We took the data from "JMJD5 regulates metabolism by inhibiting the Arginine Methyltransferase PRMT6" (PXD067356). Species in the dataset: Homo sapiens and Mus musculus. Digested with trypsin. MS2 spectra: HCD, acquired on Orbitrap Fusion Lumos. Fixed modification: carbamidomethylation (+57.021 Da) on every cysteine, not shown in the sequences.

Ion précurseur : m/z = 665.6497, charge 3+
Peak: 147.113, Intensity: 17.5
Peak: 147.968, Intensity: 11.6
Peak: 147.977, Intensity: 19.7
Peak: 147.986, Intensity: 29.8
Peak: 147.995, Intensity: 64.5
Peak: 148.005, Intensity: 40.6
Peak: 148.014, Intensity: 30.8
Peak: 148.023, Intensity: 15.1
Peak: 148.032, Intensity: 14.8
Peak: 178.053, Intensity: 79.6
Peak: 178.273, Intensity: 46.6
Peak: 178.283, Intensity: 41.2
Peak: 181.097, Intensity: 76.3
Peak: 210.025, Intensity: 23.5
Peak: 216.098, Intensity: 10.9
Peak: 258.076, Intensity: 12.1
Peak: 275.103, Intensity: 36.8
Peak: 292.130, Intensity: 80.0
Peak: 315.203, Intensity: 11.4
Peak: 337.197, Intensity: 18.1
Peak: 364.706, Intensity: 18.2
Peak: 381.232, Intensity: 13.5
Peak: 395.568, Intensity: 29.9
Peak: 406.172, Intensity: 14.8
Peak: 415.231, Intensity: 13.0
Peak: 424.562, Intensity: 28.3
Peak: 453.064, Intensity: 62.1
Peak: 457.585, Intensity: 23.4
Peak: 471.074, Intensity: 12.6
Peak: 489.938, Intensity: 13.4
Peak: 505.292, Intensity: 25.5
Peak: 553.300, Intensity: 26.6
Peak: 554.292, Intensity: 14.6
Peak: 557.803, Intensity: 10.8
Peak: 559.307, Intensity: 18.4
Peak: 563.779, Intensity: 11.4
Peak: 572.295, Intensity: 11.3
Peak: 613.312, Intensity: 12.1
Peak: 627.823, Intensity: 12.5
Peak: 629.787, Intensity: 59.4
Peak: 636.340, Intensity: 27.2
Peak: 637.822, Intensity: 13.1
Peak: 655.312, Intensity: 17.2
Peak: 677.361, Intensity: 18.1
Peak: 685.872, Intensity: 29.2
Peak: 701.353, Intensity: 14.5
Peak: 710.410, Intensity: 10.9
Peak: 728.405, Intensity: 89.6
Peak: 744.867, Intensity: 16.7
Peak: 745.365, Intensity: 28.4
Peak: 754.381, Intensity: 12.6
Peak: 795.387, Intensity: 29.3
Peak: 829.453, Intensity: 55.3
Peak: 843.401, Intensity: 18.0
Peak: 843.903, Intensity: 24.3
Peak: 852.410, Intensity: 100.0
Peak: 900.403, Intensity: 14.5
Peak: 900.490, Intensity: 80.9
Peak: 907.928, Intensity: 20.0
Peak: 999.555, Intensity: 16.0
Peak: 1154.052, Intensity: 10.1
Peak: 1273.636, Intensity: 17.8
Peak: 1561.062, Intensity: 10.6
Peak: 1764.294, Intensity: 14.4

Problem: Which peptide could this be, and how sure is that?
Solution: YQNTSQCNVATPNRVDK (prob. 0.99)

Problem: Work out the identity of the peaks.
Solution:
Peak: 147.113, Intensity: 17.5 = y1
Peak: 147.968, Intensity: 11.6 = ?
Peak: 147.977, Intensity: 19.7 = ?
Peak: 147.986, Intensity: 29.8 = ?
Peak: 147.995, Intensity: 64.5 = ?
Peak: 148.005, Intensity: 40.6 = ?
Peak: 148.014, Intensity: 30.8 = ?
Peak: 148.023, Intensity: 15.1 = ?
Peak: 148.032, Intensity: 14.8 = ?
Peak: 178.053, Intensity: 79.6 = ?
Peak: 178.273, Intensity: 46.6 = ?
Peak: 178.283, Intensity: 41.2 = ?
Peak: 181.097, Intensity: 76.3 = ?
Peak: 210.025, Intensity: 23.5 = ?
Peak: 216.098, Intensity: 10.9 = ?
Peak: 258.076, Intensity: 12.1 = ?
Peak: 275.103, Intensity: 36.8 = b2-NH3
Peak: 292.130, Intensity: 80.0 = b2
Peak: 315.203, Intensity: 11.4 = ?
Peak: 337.197, Intensity: 18.1 = ?
Peak: 364.706, Intensity: 18.2 = y6++
Peak: 381.232, Intensity: 13.5 = ?
Peak: 395.568, Intensity: 29.9 = ?
Peak: 406.172, Intensity: 14.8 = b3
Peak: 415.231, Intensity: 13.0 = y7++
Peak: 424.562, Intensity: 28.3 = ?
Peak: 453.064, Intensity: 62.1 = ?
Peak: 457.585, Intensity: 23.4 = ?
Peak: 471.074, Intensity: 12.6 = ?
Peak: 489.938, Intensity: 13.4 = ?
Peak: 505.292, Intensity: 25.5 = ?
Peak: 553.300, Intensity: 26.6 = ?
Peak: 554.292, Intensity: 14.6 = ?
Peak: 557.803, Intensity: 10.8 = ?
Peak: 559.307, Intensity: 18.4 = ?
Peak: 563.779, Intensity: 11.4 = ?
Peak: 572.295, Intensity: 11.3 = ?
Peak: 613.312, Intensity: 12.1 = ?
Peak: 627.823, Intensity: 12.5 = ?
Peak: 629.787, Intensity: 59.4 = ?
Peak: 636.340, Intensity: 27.2 = ?
Peak: 637.822, Intensity: 13.1 = ?
Peak: 655.312, Intensity: 17.2 = ?
Peak: 677.361, Intensity: 18.1 = ?
Peak: 685.872, Intensity: 29.2 = ?
Peak: 701.353, Intensity: 14.5 = y12++
Peak: 710.410, Intensity: 10.9 = ?
Peak: 728.405, Intensity: 89.6 = y6
Peak: 744.867, Intensity: 16.7 = y13++
Peak: 745.365, Intensity: 28.4 = y13++ isotope
Peak: 754.381, Intensity: 12.6 = ?
Peak: 795.387, Intensity: 29.3 = y14++
Peak: 829.453, Intensity: 55.3 = y7
Peak: 843.401, Intensity: 18.0 = y15-H2O++
Peak: 843.903, Intensity: 24.3 = y15-NH3++
Peak: 852.410, Intensity: 100.0 = y15++
Peak: 900.403, Intensity: 14.5 = ?
Peak: 900.490, Intensity: 80.9 = y8
Peak: 907.928, Intensity: 20.0 = y16-NH3++
Peak: 999.555, Intensity: 16.0 = y9
Peak: 1154.052, Intensity: 10.1 = ?
Peak: 1273.636, Intensity: 17.8 = y11
Peak: 1561.062, Intensity: 10.6 = ?
Peak: 1764.294, Intensity: 14.4 = ?

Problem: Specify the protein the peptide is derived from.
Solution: 5'-3' DNA helicase ZGRF1 (ZGRF1, Q86YA3, Homo sapiens), residues 1149 to 1165.

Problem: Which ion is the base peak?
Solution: The peak at m/z 852.410 is y15++: the last 15 residues (NTSQCNVATPNRVDK), charge 2+.